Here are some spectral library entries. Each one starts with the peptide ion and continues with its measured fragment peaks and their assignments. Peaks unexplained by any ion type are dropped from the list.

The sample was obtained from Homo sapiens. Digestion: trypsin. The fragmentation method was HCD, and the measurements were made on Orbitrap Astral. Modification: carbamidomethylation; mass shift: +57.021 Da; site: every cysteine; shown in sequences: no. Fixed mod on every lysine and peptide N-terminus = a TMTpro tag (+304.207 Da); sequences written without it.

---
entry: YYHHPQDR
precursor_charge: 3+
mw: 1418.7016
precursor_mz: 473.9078
peakList:
  110.071: 9999  # imm H
  112.087: 660  # imm R-NH3
  136.077: 510  # imm Y
  158.092: 343  # y1-NH3
  175.119: 2856  # y1
  273.118: 509  # y2-NH3
  290.145: 421  # y2
  317.656: 246  # y5-H2O^2+
  341.145: 773  # internal-PQD
  418.207: 377  # y3
  440.282: 555  # a1
  453.229: 323  # b4^2+
  468.276: 2534  # b1
  497.243: 424  # y4-H2O
  515.256: 6367  # y4
  631.341: 2453  # b2
  652.314: 858  # y5
  768.397: 1426  # b3
  952.437: 474  # y7
Match confidence: almost certain, 99%

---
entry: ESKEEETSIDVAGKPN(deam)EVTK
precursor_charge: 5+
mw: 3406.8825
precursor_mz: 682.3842
peakList:
  173.128: 511  # internal-SI-CO
  201.123: 722  # internal-SI
  213.086: 1187  # internal-PN(deam)
  229.117: 804  # internal-ID
  259.093: 517  # internal-EE
  305.215: 2494  # whole tag
  316.149: 715  # internal-SID
  342.128: 1036  # internal-PN(deam)E
  451.320: 2301  # y1
  468.291: 1180  # b3-H2O^2+
  477.297: 2029  # b3^2+
  490.330: 1866  # internal-GK
  496.780: 1632  # y6^2+
  541.819: 3618  # b4^2+
  552.369: 3083  # y2
  561.367: 2563  # internal-AGK
  606.340: 5761  # b5^2+
  651.436: 772  # y3
  660.435: 825  # internal-VAGK
  670.860: 5434  # b6^2+
  712.377: 2470  # b7-H2O^2+
  712.935: 731  # y7^2+
  721.385: 2917  # b7^2+
  741.443: 6039  # y8^2+
  755.899: 5385  # b8-H2O^2+
  764.902: 3718  # b8^2+
  767.959: 526  # y9-H2O^2+
  776.964: 3864  # y9^2+
  780.478: 705  # y4
  806.121: 2466  # b14^3+
  826.499: 1958  # y10^2+
  878.957: 9999  # b10^2+
  884.013: 1542  # y11^2+
  919.819: 546  # b17^3+
  928.491: 836  # b11^2+
  964.011: 806  # b12^2+
  992.558: 3806  # y6
Match confidence: highly likely, 95%

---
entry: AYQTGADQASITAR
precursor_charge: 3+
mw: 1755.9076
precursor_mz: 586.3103
peakList:
  112.086: 1136  # imm R-NH3
  136.075: 4321  # imm Y
  158.091: 943  # y1-NH3
  159.076: 1669  # internal-TG
  175.118: 2145  # y1
  376.250: 9999  # b1
  511.322: 1439  # a2
  539.312: 6747  # b2
  547.321: 3169  # y5
  618.353: 1460  # y6
  667.372: 5751  # b3
  746.416: 3930  # y7
  861.442: 2118  # y8
  896.464: 847  # b6
  932.485: 1656  # y9
  1090.544: 1387  # y11
Match confidence: almost certain, 99%

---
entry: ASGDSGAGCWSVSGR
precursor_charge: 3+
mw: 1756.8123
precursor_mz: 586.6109
peakList:
  112.087: 1101  # imm R-NH3
  145.061: 904  # internal-SG
  158.092: 3366  # y1-NH3
  159.091: 6184  # imm W
  175.118: 1524  # y1
  215.115: 1340  # y2-NH3
  216.099: 876  # internal-SGA
  218.059: 1411  # internal-GC
  232.141: 2245  # y2
  319.173: 4096  # y3
  376.250: 6366  # b1
  418.239: 1819  # y4
  463.284: 2851  # b2
  505.274: 9999  # y5
  520.306: 2700  # b3
  635.333: 4795  # b4
  674.322: 1166  # y6-NH3
  691.349: 9980  # y6
  722.367: 997  # b5
  761.373: 1475  # b6-H2O
  779.386: 5557  # b6
  822.431: 1201  # a7
  850.427: 1148  # b7
  851.381: 1437  # y7
  907.447: 1898  # b8
  908.405: 5757  # y8
  1067.476: 1236  # b9
Match confidence: almost certain, 99%